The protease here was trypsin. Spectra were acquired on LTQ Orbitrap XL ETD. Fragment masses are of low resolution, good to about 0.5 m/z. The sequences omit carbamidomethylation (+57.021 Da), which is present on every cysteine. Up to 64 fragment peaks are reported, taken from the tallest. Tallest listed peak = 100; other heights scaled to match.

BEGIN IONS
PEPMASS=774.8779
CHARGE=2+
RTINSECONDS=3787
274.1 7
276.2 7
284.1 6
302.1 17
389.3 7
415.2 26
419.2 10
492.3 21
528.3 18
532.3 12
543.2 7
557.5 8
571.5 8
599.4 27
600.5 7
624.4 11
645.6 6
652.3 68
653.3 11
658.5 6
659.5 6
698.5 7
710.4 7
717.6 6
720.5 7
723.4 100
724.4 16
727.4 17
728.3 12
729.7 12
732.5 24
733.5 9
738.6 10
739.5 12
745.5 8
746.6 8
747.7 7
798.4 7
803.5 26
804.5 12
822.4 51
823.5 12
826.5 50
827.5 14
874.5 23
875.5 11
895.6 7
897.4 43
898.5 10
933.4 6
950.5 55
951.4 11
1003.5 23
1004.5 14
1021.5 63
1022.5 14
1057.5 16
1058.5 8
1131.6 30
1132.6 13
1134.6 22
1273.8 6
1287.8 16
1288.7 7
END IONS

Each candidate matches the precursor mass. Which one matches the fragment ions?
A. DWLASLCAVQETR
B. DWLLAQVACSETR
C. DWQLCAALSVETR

Choice B (DWLLAQVACSETR).

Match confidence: 99%
Peak annotations: 274.1 = a2; 276.2 = y2; 284.1 = b2-H2O; 302.1 = b2; 415.2 = b3; 492.3 = y4; 528.3 = b4; 571.5 = a5; 599.4 = b5; 600.5 = b5 13C; 624.4 = y11^2; 652.3 = y5; 653.3 = y5 13C; 710.4 = b6-NH3; 717.6 = y12^2; 723.4 = y6; 724.4 = y6 13C; 727.4 = b6; 798.4 = a7; 822.4 = y7; 823.5 = y7 13C; 826.5 = b7; 827.5 = b7 13C; 897.4 = b8; 898.5 = b8 13C; 933.4 = y8-NH3; 950.5 = y8; 951.4 = y8 13C; 1003.5 = y9-H2O; 1004.5 = y9-H2O 13C; 1021.5 = y9; 1022.5 = y9 13C; 1057.5 = b9; 1058.5 = b9 13C; 1134.6 = y10; 1273.8 = b11